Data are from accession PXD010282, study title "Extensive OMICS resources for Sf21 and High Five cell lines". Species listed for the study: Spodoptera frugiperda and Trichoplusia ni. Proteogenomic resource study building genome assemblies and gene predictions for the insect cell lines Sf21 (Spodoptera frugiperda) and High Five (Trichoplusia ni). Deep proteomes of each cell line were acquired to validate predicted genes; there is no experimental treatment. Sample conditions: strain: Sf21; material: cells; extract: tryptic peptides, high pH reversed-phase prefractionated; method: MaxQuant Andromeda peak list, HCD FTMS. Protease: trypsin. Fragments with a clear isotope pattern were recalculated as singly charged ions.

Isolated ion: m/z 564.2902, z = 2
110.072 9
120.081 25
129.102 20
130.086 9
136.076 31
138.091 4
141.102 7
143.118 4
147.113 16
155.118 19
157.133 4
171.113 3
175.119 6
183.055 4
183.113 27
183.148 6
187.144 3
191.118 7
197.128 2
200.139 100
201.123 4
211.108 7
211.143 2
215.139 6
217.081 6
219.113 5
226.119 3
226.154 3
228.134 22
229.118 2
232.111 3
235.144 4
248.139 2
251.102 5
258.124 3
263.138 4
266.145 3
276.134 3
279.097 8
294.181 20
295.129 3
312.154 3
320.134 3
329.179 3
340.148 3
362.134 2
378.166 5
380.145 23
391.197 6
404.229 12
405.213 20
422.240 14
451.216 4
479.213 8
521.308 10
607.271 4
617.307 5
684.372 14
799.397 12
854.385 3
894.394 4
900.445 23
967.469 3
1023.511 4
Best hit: NLTDYVQFK, 99%
Precursor mass error: -0.0 ppm
Matched intensity: 74%
Bonds covered: 7 of 8
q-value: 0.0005
Precursor neutral mass: 1126.566 Da
Annotation:
120.08  immonium F
129.10  y1-H2O
130.09  y1-NH3
136.08  immonium Y
147.11  y1
187.14  int(LT-CO)
197.13  int(LT-H2O)
200.14  a2
211.11  b2-NH3
215.14  int(LT)
217.08  int(TD)
228.13  b2
235.14  int(YV-CO)
248.14  int(QF-CO)
251.10  int(DY-CO)
263.14  int(YV)
276.13  int(QF)
279.10  int(DY)
294.18  y2
312.15  b3-NH3
329.18  b3
362.13  int(TDY-H2O)
378.17  int(DYV)
380.15  int(TDY)
391.20  y6-H2O++
404.23  y3-H2O
405.21  y3-NH3
422.24  y3
479.21  int(TDYV)
521.31  y4
607.27  b5
684.37  y5
799.40  y6
900.45  y7